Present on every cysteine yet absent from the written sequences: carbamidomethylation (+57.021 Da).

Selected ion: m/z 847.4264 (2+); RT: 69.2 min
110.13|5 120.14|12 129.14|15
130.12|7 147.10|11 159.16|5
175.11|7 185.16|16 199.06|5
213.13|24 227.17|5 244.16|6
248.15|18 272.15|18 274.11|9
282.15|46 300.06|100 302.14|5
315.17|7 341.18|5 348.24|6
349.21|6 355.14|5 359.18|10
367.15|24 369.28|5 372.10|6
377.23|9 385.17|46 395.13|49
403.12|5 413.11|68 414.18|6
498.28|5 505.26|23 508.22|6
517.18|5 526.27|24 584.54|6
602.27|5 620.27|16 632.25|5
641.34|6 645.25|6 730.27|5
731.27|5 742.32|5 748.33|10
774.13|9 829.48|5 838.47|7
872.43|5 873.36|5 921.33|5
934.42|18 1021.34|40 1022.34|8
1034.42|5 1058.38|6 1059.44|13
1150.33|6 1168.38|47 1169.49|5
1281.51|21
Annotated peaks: 300.06 = b3 | 413.11 = b4 | 395.13 = b4-H2O | 1168.38 = y9 | 282.15 = b3-H2O | 385.17 = a4 | 1021.34 = y8 | 526.27 = b5 | 213.13 = b2 | 505.26 = y4 | 1281.51 = y10 | 248.15 = y2 | 272.15 = a3 | 934.42 = y7 | 185.16 = a2 | 620.27 = y5 | 129.14 = y1-H2O | 120.14 = imm(F) | 147.10 = y1 | 748.33 = y6 | 359.18 = y3-H2O | 377.23 = y3 | 1022.34 = y8 13C | 838.47 = p-H2O^2+ | 641.34 = y10^2+ | 508.22 = b5-H2O | 414.18 = b4 13C | 645.25 = a6 | 730.27 = y6-H2O | 498.28 = a5 | 159.16 = imm(W) | 602.27 = y5-H2O | 742.32 = b7-H2O | 1169.49 = y9 13C
Best hit: (+26)-EGSILFSWQDKETK
Match confidence: 0.90
Close rivals: none in contention
PTMs: an acetaldehyde adduct on the N-terminus | Calculated mass: 1692.8359 Da | Mass error: +1.4 ppm | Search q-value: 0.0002 | Protein match: Uncharacterized protein (SPN3US_0110, G5DEK3) | Residues: 63-76 | Species: Salmonella phage | Measured neutral mass: 1692.838 Da | Order taken from the database: E1-G2

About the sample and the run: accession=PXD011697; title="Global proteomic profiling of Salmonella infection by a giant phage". Sample from Salmonella phage SPN3US. The sample: material: cells; medium: M9CA medium with glucose. Proteins were cut into peptides with trypsin. Data acquired on Orbitrap Fusion Lumos. Expect fragment mass errors of up to 0.5 m/z.